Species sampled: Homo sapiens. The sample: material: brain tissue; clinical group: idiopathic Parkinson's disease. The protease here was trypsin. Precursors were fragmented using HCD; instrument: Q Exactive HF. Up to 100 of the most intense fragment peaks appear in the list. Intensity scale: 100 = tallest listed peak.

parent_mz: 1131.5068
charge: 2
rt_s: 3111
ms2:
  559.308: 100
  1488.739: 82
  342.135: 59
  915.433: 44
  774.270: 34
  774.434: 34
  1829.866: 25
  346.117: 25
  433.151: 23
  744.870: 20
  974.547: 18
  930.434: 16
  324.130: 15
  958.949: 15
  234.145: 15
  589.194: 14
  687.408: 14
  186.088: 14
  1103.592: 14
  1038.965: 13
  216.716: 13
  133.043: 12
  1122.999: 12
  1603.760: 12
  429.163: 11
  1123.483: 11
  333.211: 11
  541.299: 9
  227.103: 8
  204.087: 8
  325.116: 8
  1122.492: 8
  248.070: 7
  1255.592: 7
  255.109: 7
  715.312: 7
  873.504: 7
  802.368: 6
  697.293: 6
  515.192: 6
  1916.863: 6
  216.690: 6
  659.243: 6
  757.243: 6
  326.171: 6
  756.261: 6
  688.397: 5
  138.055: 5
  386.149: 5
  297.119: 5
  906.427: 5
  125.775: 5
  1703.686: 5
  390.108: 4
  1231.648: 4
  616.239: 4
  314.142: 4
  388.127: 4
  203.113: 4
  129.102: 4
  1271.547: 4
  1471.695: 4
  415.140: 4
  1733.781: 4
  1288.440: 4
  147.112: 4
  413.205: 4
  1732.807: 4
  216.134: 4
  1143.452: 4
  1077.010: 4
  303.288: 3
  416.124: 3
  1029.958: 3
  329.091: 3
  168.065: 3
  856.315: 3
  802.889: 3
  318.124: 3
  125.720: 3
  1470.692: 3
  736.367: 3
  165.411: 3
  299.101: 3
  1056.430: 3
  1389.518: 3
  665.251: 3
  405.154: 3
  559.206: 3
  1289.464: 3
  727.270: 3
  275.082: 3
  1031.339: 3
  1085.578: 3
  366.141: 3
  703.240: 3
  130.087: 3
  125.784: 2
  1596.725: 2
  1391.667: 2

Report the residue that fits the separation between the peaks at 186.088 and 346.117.
Subtraction gives 160.029, which matches the residue mass of cysteine (C) with carbamidomethylation (160.031).

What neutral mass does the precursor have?
Subtract 1.00728 from the m/z and multiply the result by 2: 2260.999 Da.

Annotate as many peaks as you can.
{"y1+": 147.112, "y2+": 234.145, "y3+": 333.211, "y5+": 559.308, "y6+": 687.408, "y7+": 774.434, "y8+": 873.504, "y9+": 974.547, "y10+": 1103.592, "y11+": 1231.648, "y12+": 1391.667, "y13+": 1488.739, "y13++": 744.870, "y14+": 1603.760, "y15+": 1732.807, "y16+": 1829.866, "y16++": 915.433, "y17+": 1916.863, "y17++": 958.949, "y18++": 1038.965, "b2+": 186.088, "b3+": 346.117, "b4+": 433.151, "b6+": 659.243, "b7+": 774.270, "b9+": 1031.339, "b11+": 1288.440, "b12+": 1389.518, "b15+": 1703.686, "y1-H2O+": 129.102, "y1-NH3+": 130.087, "y2-H2O+": 216.134, "y5-H2O+": 541.299, "y10-H2O+": 1085.578, "y13-NH3+": 1471.695, "y13-NH3++": 736.367, "y16-H2O++": 906.427, "y18-H2O++": 1029.958, "b3-NH3+": 329.091, "b4-H2O+": 415.140, "b4-NH3+": 416.124, "b7-H2O+": 756.261, "b7-NH3+": 757.243, "a3+": 318.124, "a4+": 405.154, "precursor-H2O++": 1122.492, "precursor-NH3++": 1122.999, "int. PE": 227.103, "int. C[+57.0215]S": 248.070, "int. NC[+57.0215]": 275.082, "int. PEV": 326.171, "int. PC[+57.0215]Q": 386.149, "int. PEVS": 413.205, "int. SPED": 429.163, "int. PC[+57.0215]QE": 515.192, "int. PC[+57.0215]QET": 616.239, "int. PEDPC[+57.0215]Q": 727.270, "immonium C(cam)": 133.043}

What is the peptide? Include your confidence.
ANC[+57.0215]SPEDPC[+57.0215]QETVSKPEVSK (confident)

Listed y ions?
y1, y2, y3, y5, y6, y7, y8, y9, y10, y11, y12, y13, y14, y15, y16, y17 and y18.